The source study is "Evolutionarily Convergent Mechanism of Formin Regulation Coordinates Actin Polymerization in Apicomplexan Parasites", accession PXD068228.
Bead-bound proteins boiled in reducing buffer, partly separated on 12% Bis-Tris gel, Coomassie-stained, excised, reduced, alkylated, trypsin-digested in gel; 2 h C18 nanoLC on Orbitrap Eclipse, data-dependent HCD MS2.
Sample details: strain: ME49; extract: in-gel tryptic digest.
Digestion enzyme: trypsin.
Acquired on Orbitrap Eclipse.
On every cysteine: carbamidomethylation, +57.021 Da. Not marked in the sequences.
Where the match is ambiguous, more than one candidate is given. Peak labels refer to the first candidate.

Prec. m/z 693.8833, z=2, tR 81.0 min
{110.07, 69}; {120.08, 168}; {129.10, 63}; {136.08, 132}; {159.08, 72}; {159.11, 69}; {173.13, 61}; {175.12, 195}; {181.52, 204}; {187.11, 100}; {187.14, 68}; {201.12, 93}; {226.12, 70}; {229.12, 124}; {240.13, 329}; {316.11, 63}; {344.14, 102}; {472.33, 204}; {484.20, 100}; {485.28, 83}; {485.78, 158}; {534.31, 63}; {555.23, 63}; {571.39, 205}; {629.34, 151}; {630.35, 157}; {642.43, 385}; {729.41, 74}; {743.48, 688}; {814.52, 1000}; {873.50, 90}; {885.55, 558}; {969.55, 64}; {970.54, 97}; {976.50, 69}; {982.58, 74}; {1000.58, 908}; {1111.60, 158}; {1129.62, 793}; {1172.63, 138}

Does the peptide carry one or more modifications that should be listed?
No modifications to list.

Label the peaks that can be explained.
159.08: b2
159.11: int(SV-CO)
175.12: y1
187.11: int(SV)
201.12: int(VE-CO)
229.12: int(VE)
240.13: b3-H2O
316.11: int(EDA)
344.14: int(VED)
472.33: y4
484.20: b5-H2O
571.39: y5
642.43: y6
743.48: y7
814.52: y8
885.55: y9
982.58: y10-H2O
1000.58: y10
1111.60: y11-H2O
1129.62: y11

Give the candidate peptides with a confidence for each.
ASVEDAATAVALLR, 0.99

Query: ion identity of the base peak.
m/z 814.52: y8, the last 8 residues (ATAVALLR), charge 1+.

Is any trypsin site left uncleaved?
No, none.

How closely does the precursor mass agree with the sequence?
The expected m/z is 693.8830, making the error +0.4 ppm.

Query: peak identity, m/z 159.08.
The peak at m/z 159.08 is the ion b2, which here means the first 2 residues (AS), charge 1+.